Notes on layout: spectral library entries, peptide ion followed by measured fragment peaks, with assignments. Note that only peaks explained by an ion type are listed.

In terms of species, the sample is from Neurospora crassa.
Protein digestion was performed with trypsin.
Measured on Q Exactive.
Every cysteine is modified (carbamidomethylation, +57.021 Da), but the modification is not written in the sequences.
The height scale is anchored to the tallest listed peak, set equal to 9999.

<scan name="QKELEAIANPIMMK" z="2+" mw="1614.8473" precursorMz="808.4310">
<mz_array>101.072 129.103 130.087 147.113 183.149 185.129 186.088 211.144 239.151 240.135 257.161 278.154 299.172 325.189 342.183 368.193 369.176 386.205 396.225 409.195 481.276 619.332 681.355 733.373 804.411 917.495 979.519 980.504 988.533 1117.575 1230.655</mz_array>
<intensity_array>1328 9999 2261 3891 2148 892 2066 2112 6430 5493 1655 2563 950 1511 2352 1894 2357 3022 975 4443 892 6674 1033 1942 2944 1684 1627 1025 2392 1485 914</intensity_array>
<assignment>"a1" "y1-18" "y1-17" "y1" "internal PI-28" "internal AI" "internal AN" "internal PI" "b2-18" "b2-17" "b2" "y2" "internal IAN" "internal NPI" "internal PIM" "b3-18" "b3-17" "b3" "internal IANP" "y3" "b4-18" "y5" "b6-18" "y6" "y7" "y8" "b9-18" "b9-17" "y9" "y10" "y11"</assignment>
</scan>
Match confidence: 99%

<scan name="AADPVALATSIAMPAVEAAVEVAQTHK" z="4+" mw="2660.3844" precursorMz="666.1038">
<mz_array>104.054 110.072 115.087 129.103 141.103 143.082 143.118 157.134 169.098 169.134 171.113 173.129 185.129 197.129 201.124 229.119 239.114 258.109 268.166 272.162 284.172 312.156 371.191 381.252 383.192 385.220 397.209 452.288 454.230 468.246 513.280 525.268 539.282 584.317 638.353 641.339 683.386 709.387 725.388 794.415 812.428 911.495 982.532 1053.573 1182.610 1449.773</mz_array>
<intensity_array>4599 1918 6747 2739 3276 6865 1362 1800 9999 3459 1857 3711 2270 2863 3647 3049 1350 3947 9687 2341 1836 1706 2123 1865 2134 1694 4670 1559 1328 2639 1752 2912 4004 4043 5463 1520 3471 2697 5375 1482 4765 4372 4497 4711 4174 1754</intensity_array>
<assignment>"imm. M" "imm. H" "a2" "y1-18" "internal PA-28" "b2" "internal VA-28" "internal AL-28" "internal PA" "internal PV-28" "internal VA" "internal SI-28" "internal AL" "internal PV" "internal SI" "internal VE" "internal TH" "b3" "internal PVA" "internal SIA" "y2" "internal DPV" "internal AVEA" "internal PVAL" "internal ADPV" "y3" "internal PAVE" "internal PVALA" "b5" "internal PAVEA" "y4" "b6" "internal PAVEAA" "y5" "b7" "y12^2" "y6" "b8" "y14^2" "y7-18" "y7" "y8" "y9" "y10" "y11" "y14"</assignment>
</scan>
Match confidence: 99%

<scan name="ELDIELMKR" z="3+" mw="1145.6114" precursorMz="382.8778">
<mz_array>102.056 104.054 112.087 158.093 175.120 215.140 217.631 225.123 243.134 303.214 329.688 338.695 358.161 395.237 417.232 434.255 452.749 530.311 547.340 658.371 676.384</mz_array>
<intensity_array>1375 480 335 615 9999 3391 279 1321 635 1826 2982 440 427 662 338 3565 1280 348 5727 1136 8399</intensity_array>
<assignment>"a1" "imm. M" "imm. R-17" "y1-17" "y1" "a2" "y3^2" "b2-18" "b2" "y2" "y5-18^2" "y5^2" "b3" "y6^2" "y3-17" "y3" "y7^2" "y4-17" "y4" "y5-18" "y5"</assignment>
</scan>
Match confidence: 99%

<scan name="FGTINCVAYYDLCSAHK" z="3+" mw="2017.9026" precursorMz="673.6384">
<mz_array>110.072 120.081 129.103 130.087 133.044 136.076 147.113 171.113 177.103 187.145 205.098 209.104 215.140 228.135 232.112 260.107 266.162 275.082 279.099 284.172 288.135 306.146 331.143 355.210 374.151 442.245 445.187 602.270 715.357 830.382 993.442 1156.515 1227.553</mz_array>
<intensity_array>2871 6948 1703 944 1017 9999 1202 608 816 1081 1160 534 575 519 814 573 1119 1608 477 1642 892 841 557 619 959 917 598 1295 1317 1775 1215 1012 740</intensity_array>
<assignment>"imm. H" "imm. F" "y1-18" "y1-17" "imm. C(cam)" "imm. Y" "y1" "internal VA" "a2" "internal TI-28" "b2" "internal AH" "internal TI" "internal IN" "internal CV-28" "internal CV" "y2-18" "internal NC" "internal YD" "y2" "b3-18" "b3" "internal CVA" "y3" "internal NCV" "y4" "internal NCVA" "y5" "y6" "y7" "y8" "y9" "y10"</assignment>
</scan>
Match confidence: 99%

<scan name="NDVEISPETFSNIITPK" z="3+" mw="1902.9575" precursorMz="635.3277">
<mz_array>102.056 120.081 129.103 130.087 147.113 202.083 226.154 230.078 244.166 310.141 315.167 328.150 329.147 345.214 458.190 458.298 772.461 919.521 1020.563</mz_array>
<intensity_array>909 9999 5087 2247 3142 2242 840 3149 4594 911 707 746 2389 2544 1307 817 1307 511 558</intensity_array>
<assignment>"imm. E" "imm. F" "y1-18" "y1-17" "y1" "a2" "y2-18" "b2" "y2" "internal PET-18" "internal SNI" "internal PET" "b3" "y3" "b4" "y4" "y7" "y8" "y9"</assignment>
</scan>
Match confidence: 99%